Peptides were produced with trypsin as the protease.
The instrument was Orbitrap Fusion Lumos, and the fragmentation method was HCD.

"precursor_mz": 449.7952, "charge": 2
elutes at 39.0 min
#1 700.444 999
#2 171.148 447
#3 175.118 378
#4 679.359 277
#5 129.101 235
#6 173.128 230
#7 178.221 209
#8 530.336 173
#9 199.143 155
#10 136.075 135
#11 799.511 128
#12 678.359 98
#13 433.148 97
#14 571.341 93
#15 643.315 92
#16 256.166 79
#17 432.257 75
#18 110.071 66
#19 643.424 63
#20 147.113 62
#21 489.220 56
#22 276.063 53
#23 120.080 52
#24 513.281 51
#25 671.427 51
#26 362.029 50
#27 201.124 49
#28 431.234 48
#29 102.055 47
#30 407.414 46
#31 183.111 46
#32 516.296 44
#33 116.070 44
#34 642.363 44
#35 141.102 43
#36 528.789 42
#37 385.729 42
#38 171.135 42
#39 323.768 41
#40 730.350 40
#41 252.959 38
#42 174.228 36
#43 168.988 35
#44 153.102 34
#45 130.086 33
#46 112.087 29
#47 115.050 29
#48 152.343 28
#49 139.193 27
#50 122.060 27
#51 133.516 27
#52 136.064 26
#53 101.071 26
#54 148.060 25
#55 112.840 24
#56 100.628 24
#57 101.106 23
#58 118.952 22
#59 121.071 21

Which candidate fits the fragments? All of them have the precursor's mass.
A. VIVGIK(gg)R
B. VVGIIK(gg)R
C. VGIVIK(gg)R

B.

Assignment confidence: near certain
Marked peaks:
immonium R-NH3: 112.09
a2: 171.15
y1: 175.12
b2: 199.14
b3: 256.17
y3: 530.34
y4: 643.42
y5: 700.44
y6: 799.51